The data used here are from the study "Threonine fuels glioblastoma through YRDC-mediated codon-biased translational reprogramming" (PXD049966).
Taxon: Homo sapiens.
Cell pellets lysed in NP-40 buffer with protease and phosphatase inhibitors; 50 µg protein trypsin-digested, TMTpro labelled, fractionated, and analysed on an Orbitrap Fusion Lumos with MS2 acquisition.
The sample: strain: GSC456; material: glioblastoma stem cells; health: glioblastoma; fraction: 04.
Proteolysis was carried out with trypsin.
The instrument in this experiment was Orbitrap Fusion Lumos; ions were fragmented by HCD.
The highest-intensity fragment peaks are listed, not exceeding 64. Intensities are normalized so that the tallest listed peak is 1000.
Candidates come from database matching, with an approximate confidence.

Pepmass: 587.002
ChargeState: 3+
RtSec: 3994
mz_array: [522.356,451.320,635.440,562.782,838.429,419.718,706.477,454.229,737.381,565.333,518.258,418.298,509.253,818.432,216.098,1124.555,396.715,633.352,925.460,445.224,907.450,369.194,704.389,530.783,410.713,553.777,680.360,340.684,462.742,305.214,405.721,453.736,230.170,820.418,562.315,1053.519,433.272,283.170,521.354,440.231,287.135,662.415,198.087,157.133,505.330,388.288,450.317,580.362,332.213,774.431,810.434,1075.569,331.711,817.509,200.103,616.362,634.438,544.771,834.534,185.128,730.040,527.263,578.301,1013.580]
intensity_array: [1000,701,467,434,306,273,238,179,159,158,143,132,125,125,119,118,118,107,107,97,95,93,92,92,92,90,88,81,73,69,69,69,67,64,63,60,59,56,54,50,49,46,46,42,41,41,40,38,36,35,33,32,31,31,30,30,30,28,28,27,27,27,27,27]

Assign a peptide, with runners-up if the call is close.
[TMTpro]-LM[Oxidation]DGTSQALAK[TMTpro] [very strong]

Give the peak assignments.
157.133: internal AL-CO, 185.128: internal AL, 198.087: internal SQ-H2O, 200.103: internal QA, 216.098: internal SQ, 287.135: internal SQA, 305.214: intact tag, 418.298: b1, 451.320: y1, 505.330: y2-NH3, 522.356: y2, 565.333: b2, 616.362: b3-CH4SO, 635.440: y3, 680.360: b3, 706.477: y4, 737.381: b4, 774.431: b5-CH4SO, 810.434: a5, 817.509: y5-NH3, 820.418: b5-H2O, 834.534: y5, 838.429: b5, 907.450: b6-H2O, 925.460: b6, 1053.519: b7, 1124.555: b8

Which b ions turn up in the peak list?
b1, b2, b3, b4, b5, b6, b7 and b8.

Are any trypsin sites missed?
It has none.

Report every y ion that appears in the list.
y1, y2, y3, y4 and y5.

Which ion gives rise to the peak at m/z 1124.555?
Peak at m/z 1124.555, assigned b8: the first 8 residues (LMDGTSQA), charge 1+.